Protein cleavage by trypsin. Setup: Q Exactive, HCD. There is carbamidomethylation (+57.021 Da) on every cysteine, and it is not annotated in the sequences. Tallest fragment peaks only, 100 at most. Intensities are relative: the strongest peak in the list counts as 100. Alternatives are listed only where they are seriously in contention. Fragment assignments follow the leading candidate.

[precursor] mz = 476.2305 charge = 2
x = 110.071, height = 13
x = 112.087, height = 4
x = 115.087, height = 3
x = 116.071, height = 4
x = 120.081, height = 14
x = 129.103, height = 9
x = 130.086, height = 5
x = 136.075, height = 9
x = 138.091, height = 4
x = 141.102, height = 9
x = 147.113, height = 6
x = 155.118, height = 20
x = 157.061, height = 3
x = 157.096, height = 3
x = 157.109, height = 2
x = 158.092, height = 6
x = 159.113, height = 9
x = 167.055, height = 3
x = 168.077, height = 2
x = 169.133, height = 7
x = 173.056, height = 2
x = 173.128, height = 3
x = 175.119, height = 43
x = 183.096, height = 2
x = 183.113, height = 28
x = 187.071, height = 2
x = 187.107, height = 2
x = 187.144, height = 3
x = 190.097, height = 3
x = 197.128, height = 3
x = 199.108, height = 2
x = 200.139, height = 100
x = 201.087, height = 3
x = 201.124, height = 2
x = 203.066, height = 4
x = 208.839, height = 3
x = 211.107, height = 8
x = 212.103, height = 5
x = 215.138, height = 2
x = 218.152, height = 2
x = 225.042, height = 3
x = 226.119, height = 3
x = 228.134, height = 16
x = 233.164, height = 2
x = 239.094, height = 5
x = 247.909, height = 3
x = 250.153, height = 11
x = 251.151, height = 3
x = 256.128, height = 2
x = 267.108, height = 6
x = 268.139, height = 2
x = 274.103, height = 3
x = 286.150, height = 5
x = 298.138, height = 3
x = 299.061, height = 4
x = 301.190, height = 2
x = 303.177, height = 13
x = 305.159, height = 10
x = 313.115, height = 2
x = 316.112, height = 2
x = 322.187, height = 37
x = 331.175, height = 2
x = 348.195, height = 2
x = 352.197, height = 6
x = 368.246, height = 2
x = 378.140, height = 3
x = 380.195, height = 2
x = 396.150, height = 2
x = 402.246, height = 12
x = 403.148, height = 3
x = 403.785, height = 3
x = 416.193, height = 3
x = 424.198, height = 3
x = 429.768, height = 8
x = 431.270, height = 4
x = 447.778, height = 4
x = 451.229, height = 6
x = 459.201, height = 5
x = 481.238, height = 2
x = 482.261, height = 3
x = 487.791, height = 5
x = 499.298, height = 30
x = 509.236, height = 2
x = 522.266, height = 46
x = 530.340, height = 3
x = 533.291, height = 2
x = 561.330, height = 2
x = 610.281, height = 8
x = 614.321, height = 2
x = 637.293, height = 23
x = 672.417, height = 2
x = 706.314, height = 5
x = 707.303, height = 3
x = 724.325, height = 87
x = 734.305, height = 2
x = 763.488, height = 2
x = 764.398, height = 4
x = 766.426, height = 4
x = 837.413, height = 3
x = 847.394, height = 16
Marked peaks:
| m/z | ion |
|---|---|
| 200.139 | a2 |
| 724.325 | y6 |
| 522.266 | y4 |
| 175.119 | y1 |
| 322.187 | y2 |
| 183.113 | internal-LS-H2O |
| 637.293 | y5 |
| 228.134 | b2 |
| 120.081 | imm F |
| 305.159 | y2-NH3 |
| 211.107 | b2-NH3 |
| 158.092 | y1-NH3 |
| 451.229 | y3 |
| 706.314 | y6-H2O |
| 203.066 | internal-SD |
| 112.087 | imm R-NH3 |
| 201.087 | internal-AE |
| 707.303 | y6-NH3 |
| 173.128 | internal-LS-CO |
| 837.413 | y7 |
| 403.148 | internal-SDAE |
| 298.138 | b3-NH3 |
| 274.103 | internal-SDA |
| 201.124 | internal-LS |
| 316.112 | internal-DAE |
| 187.071 | internal-DA |
| 157.109 | y1-H2O |
Interpretation: NLSDAEFR
Confidence in the match: 99%
Calculated monoisotopic mass: 950.4458 Da | Precursor mass error: +0.7 ppm | Intensity explained: 57% | Bond coverage: 7 of 7 | Precursor neutral mass: 950.446 Da